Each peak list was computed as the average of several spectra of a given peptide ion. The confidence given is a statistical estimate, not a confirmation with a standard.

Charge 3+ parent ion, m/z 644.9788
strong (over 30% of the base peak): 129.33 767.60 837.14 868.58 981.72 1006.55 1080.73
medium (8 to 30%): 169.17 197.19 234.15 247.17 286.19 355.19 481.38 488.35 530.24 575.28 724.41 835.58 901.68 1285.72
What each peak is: 355.19 y9-H2O+++, 724.41 b7, 767.60 y6, 837.14 y15++, 868.58 y7, 901.68 y16++, 981.72 y8, 1080.73 y9, 1285.72 b12-H2O
Best hit: MESDSSSEVITHIEIQK
Confidence: probable
Modified residues: none
Calculated monoisotopic mass: 1931.9146 Da
Matched intensity: 60%
Backbone bonds with an ion: 7 of 16
Organism: Zea mays
Stretches of unproven order: S3-S7, H12-K17

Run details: Material from Zea mays was analysed. The method of fragmentation was HCD. Fragment tolerance: 0.5 m/z.